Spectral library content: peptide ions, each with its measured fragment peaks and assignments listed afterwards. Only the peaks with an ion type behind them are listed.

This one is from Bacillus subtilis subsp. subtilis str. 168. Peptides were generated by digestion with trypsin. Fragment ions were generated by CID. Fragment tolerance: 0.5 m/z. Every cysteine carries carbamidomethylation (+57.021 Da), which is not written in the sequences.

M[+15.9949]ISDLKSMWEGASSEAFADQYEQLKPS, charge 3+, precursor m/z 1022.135
#1 331.25 -> 5 y3
#2 572.45 -> 3 y5
#3 701.46 -> 3 y6
#4 864.50 -> 3 y7
#5 979.78 -> 4 b18 2+
#6 1107.66 -> 3 y9
#7 1108.60 -> 2 b9
#8 1311.08 -> 8 b23 2+
#9 1367.99 -> 31 b24 2+
#10 1432.13 -> 100 b25 2+
Assignment confidence: strong
Also possible: MISDLKSM[+15.9949]WEGASSEAFADQYEQLKPS (very weak)

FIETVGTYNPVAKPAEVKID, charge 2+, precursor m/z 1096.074
#1 375.22 -> 9 y3
#2 390.20 -> 4 b3
#3 474.30 -> 11 y4
#4 572.32 -> 13 b5-H2O
#5 629.48 -> 4 b6-H2O
#6 730.37 -> 5 b7-H2O
#7 771.47 -> 48 y7
#8 772.51 -> 14 y7 13C
#9 882.66 -> 4 y8-NH3
#10 899.63 -> 31 y8
#11 900.77 -> 11 y8 13C
#12 901.75 -> 14 y17 2+
#13 966.27 -> 19 y18 2+
#14 970.66 -> 16 y9
#15 971.71 -> 5 y9 13C
#16 1007.48 -> 16 b9-H2O
#17 1025.55 -> 7 b9
#18 1029.82 -> 100 b19 2+
#19 1148.77 -> 4 y11-H2O
#20 1166.74 -> 33 y11
#21 1167.75 -> 24 y11 13C
#22 1203.72 -> 5 b11-H2O
#23 1204.60 -> 7 b11-NH3
#24 1274.65 -> 5 b12-H2O
#25 1275.73 -> 10 b12-NH3
#26 1280.72 -> 22 y12
#27 1281.78 -> 20 y12 13C
#28 1292.74 -> 8 b12
#29 1293.72 -> 5 b12 13C
#30 1420.83 -> 10 b13
#31 1421.89 -> 7 b13 13C
#32 1443.94 -> 17 y13
#33 1444.93 -> 13 y13 13C
#34 1544.99 -> 8 y14
#35 1545.92 -> 5 y14 13C
#36 1584.91 -> 6 y15-NH3
#37 1588.95 -> 4 b15
#38 1601.94 -> 36 y15
#39 1602.98 -> 27 y15 13C
#40 1717.96 -> 12 b16
#41 1719.01 -> 9 b16 13C
#42 1817.01 -> 11 b17
#43 1818.02 -> 14 b17 13C
Assignment confidence: very strong

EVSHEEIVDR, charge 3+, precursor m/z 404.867
#1 175.10 -> 3 y1
#2 211.13 -> 3 b2-H2O
#3 251.61 -> 12 y4 2+
#4 290.15 -> 12 y2
#5 316.21 -> 22 b3 or y5 2+
#6 380.85 -> 9 y6 2+
#7 389.40 -> 100 y3
#8 453.26 -> 10 b4
#9 492.77 -> 11 y8 2+
#10 502.35 -> 13 y4
#11 693.31 -> 49 b6-H2O
#12 694.32 -> 3 b6-H2O 13C
#13 806.41 -> 14 b7-H2O
Assignment confidence: very strong